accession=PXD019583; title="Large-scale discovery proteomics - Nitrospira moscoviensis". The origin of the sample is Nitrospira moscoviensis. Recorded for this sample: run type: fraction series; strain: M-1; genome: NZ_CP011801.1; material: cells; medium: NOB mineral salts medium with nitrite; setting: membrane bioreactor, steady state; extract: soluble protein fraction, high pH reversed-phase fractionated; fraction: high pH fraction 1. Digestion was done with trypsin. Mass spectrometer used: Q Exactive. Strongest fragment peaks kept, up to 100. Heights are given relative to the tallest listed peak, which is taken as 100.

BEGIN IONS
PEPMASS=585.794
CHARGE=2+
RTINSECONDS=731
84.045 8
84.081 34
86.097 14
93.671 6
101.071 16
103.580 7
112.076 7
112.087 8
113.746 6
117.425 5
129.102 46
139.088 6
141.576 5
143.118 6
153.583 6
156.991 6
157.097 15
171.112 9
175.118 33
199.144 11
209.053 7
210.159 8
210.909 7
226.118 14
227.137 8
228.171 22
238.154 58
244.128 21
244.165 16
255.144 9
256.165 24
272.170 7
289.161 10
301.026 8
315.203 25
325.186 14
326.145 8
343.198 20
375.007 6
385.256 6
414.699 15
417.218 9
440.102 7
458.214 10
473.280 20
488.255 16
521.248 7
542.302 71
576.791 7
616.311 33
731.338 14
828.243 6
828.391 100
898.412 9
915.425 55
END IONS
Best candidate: [+27.9949]-KVSPDQAQGGR
Assignment confidence: moderate, 75%
Other candidates: K[+27.9949]VSPDQAQGGR [very weak, 10%]
These differ only in where the modification sits.
Precursor neutral mass: 1169.573 Da
Annotated peaks for the first candidate: 84.045 is immonium Q-NH3, 84.081 is immonium K-NH3, 101.071 is immonium Q, 112.087 is immonium R-NH3, 129.102 is a1, 157.097 is b1, 175.118 is y1, 228.171 is a2, 238.154 is b2-H2O, 256.165 is b2, 289.161 is y3, 315.203 is a3, 325.186 is b3-H2O, 343.198 is b3, 414.699 is y8²⁺, 417.218 is y4, 458.214 is y9²⁺, 488.255 is y5, 576.791 is parent-H2O²⁺, 616.311 is y6, 731.338 is y7, 828.391 is y8, 915.425 is y9